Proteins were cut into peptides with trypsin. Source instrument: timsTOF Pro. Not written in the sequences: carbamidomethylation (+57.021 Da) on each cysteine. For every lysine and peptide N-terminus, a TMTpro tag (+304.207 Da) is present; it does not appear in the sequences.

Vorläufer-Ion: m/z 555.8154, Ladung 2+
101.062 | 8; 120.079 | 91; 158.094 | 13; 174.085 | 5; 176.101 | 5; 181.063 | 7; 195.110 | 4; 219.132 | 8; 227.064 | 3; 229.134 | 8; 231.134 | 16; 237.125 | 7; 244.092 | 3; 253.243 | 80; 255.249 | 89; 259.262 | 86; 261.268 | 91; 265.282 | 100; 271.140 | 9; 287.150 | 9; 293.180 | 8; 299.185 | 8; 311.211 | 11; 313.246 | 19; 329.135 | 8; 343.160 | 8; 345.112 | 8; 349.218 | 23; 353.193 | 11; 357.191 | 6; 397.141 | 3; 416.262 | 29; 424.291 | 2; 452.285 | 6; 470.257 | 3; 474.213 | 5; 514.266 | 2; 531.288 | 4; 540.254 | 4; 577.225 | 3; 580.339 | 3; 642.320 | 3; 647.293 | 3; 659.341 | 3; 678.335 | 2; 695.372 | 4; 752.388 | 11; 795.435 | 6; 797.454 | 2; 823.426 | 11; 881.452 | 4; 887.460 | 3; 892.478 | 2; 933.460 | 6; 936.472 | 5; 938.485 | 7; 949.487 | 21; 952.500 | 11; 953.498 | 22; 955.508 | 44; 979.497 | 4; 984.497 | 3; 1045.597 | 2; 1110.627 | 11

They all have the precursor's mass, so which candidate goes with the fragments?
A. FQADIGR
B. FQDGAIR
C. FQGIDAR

FQDGAIR, candidate B. Matched b and y ion counts: 4 for A, 8 for B and 4 for C.

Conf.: secure
What each peak is: imm F at 120.079, y(1)-NH3 at 158.094, y(4) at 416.262, a(1) at 424.291, b(1) at 452.285, y(5)-NH3 at 514.266, y(5) at 531.288, b(2) at 580.339, y(6)-NH3 at 642.320, y(6) at 659.341, b(3)-NH3 at 678.335, b(3) at 695.372, b(4) at 752.388, a(5) at 795.435, b(5) at 823.426, p at 1110.627